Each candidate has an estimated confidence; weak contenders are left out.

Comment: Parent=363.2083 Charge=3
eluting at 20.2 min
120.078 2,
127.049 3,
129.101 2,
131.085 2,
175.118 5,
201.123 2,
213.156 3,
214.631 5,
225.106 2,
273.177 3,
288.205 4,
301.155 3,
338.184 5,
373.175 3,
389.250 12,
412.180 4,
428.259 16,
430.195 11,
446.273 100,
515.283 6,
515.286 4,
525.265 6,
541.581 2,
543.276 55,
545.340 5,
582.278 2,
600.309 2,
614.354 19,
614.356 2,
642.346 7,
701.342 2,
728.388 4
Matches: {"GDKELVGTLR": 0.99}
Molecular formula: C46H82N14O16
Monoisotopic mass: 1086.6033 Da
Mass error: -0.2 ppm
Intensity explained: 87%
Cleavages seen: 7 of 9
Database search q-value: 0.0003
Source protein: U6 snRNA-associated Sm-like protein LSm5 (LOC101496347, A0A1S2YH16)
Position in protein: 28-37
Precursor neutral mass: 1086.603 Da
Assigned peaks:
175.118 → y1+
288.205 → y2+
389.250 → y3+
446.273 → y4+
545.340 → y5+
273.177 → y5++
301.155 → b3+
430.195 → b4+
543.276 → b5+
642.346 → b6+
428.259 → y4-H2O+
214.631 → y4-H2O++
412.180 → b4-H2O+
525.265 → b5-H2O+
515.283 → a5+
614.354 → a6+
373.175 → int DKE

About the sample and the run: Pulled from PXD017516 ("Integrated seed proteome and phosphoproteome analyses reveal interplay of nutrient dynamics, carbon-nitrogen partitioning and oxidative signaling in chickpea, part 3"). The analysed material came from Cicer arietinum. Cleavage enzyme: trypsin. Tandem mass spectra were obtained on TripleTOF 6600.